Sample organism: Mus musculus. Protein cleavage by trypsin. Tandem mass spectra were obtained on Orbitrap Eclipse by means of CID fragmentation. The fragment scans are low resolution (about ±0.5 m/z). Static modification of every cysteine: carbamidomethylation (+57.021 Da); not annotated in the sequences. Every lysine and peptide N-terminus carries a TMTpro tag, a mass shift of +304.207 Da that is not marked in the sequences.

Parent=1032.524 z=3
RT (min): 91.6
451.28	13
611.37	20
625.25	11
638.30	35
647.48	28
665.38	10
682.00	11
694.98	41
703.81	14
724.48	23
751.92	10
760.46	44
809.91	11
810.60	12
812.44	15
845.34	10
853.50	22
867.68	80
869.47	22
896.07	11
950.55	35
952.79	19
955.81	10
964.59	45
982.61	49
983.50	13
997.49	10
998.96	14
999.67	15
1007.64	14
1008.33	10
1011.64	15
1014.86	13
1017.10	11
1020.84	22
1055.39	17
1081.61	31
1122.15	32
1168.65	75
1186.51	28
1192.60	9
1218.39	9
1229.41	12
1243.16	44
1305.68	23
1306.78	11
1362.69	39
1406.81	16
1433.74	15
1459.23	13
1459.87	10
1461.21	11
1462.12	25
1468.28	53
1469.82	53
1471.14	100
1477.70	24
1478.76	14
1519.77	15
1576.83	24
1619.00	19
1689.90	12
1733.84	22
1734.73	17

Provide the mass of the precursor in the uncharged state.
Multiplying (m/z − 1.00728) by 3 gives a neutral mass of 3094.550 Da.

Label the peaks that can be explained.
ion	m/z
y1	451.28
y2	611.37
y3	724.48
y4	853.50
y5	982.61
y6	1081.61
y7	1168.65
y8	1305.68
y9	1362.69
y9^2	682.00
y10	1477.70
y11	1576.83
y12	1689.90
y12^2	845.34
y14^2	952.79
b3	665.38
b4	812.44
b5	869.47
b6	1055.39
b7	1192.60
b8^2	647.48
b9	1406.81
b9^2	703.81
b10	1519.77
b10^2	760.46
b11	1619.00
b11^2	809.91
b12	1733.84
b12^2	867.68
b13^2	896.07
b14^2	964.59
b15^2	1008.33
b17^2	1122.15
b18^2	1186.51
b19^2	1243.16
y5+i	983.50
y8+i	1306.78
y10+i	1478.76
b12+i	1734.73

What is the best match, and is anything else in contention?
  CEAFGWHTIIVDGHSVEELCK (secure)

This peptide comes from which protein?
Transketolase (Tkt, P40142), residues 206 to 226.

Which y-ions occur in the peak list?
y1, y2, y3, y4, y5, y6, y7, y8, y9, y10, y11, y12 and y14.

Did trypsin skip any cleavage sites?
Missed sites: 0.